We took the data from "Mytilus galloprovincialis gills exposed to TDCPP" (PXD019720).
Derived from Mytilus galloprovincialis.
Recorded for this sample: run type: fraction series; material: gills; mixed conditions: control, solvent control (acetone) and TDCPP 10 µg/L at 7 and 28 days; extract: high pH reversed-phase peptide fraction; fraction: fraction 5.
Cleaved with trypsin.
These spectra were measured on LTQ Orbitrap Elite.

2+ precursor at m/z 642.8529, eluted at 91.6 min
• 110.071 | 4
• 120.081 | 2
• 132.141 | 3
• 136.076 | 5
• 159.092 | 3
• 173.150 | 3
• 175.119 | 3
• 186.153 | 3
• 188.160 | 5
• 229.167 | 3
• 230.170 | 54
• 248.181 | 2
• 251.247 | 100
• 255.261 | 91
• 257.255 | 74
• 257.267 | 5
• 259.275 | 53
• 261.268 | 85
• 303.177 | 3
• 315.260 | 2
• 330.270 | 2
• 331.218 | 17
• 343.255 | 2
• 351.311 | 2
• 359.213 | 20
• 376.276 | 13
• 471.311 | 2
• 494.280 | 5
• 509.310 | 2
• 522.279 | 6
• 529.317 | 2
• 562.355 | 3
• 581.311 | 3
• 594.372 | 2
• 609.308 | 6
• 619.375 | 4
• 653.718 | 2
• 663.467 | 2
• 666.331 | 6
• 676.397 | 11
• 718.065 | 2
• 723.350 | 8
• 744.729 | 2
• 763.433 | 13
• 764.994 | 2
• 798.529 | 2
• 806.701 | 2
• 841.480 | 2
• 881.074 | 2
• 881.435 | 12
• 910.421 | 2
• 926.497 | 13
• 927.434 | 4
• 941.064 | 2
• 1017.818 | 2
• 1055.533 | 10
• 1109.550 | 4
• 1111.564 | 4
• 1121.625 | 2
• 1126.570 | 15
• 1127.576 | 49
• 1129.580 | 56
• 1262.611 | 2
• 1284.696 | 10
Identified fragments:
376.276  y1
562.355  y2
619.375  y3
676.397  y4
763.433  y5
926.497  y6
359.213  b1
522.279  b2
609.308  b3
666.331  b4
723.350  b5
331.218  a1
494.280  a2
581.311  a3
1284.696  parent
136.076  imm. Y
159.092  imm. W
230.170  tag ion
Assignment: (+229.16)-EYSGGWK(+229.16) - almost certain, 99%
Elemental formula: C54[13C]8H91N11[15N]2O16
Intensity explained: 24%
Bonds covered: 6 of 6
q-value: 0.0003
From protein: MORN repeat-containing protein 3 (MGAL_10B066686, A0A8B6D6L8)
Protein positions: 89-95
Measured neutral mass: 1283.691 Da